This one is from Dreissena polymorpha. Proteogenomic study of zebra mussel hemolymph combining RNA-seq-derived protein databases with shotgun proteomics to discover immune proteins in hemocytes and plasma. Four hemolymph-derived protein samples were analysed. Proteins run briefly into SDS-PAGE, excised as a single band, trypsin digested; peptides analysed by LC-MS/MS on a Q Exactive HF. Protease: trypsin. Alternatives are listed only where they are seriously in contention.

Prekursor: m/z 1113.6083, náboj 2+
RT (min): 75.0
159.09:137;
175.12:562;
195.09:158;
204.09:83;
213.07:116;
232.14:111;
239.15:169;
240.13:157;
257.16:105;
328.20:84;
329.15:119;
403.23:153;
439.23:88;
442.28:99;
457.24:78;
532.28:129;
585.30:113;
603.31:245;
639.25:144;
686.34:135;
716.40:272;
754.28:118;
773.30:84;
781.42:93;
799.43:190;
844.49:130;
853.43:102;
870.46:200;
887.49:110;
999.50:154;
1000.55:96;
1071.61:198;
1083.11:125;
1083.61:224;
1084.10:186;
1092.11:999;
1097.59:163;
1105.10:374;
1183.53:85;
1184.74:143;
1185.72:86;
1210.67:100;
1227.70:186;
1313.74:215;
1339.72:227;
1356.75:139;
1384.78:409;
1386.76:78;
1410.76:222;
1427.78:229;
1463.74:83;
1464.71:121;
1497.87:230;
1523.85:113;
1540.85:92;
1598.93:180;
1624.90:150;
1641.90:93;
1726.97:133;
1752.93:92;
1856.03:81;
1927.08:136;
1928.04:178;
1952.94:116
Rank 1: KQAEQTLAELNIK[Carbamyl]LAEIDR (85%)
Monoisotopic mass: 2225.2016 Da | Mass error: +0.2 ppm | Explained intensity: 51% | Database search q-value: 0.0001
Marked peaks: 175.12: y1; 239.15: b2-18; 240.13: b2-17; 257.16: b2; 328.20: b3; 329.15: internal QAE; 403.23: y3; 439.23: b4-18; 457.24: b4; 532.28: y4; 585.30: b5; 603.31: y5; 686.34: b6; 716.40: y6; 781.42: b7-18; 799.43: b7; 853.43: b8-17; 870.46: b8; 887.49: y7; 999.50: b9; 1097.59: y9-17; 1105.10: precursor-17^2+; 1210.67: y10-17; 1227.70: y10; 1339.72: b12; 1356.75: y11; 1410.76: y12-17; 1427.78: y12; 1523.85: y13-17; 1540.85: y13; 1624.90: y14-17; 1641.90: y14; 1752.93: y15-17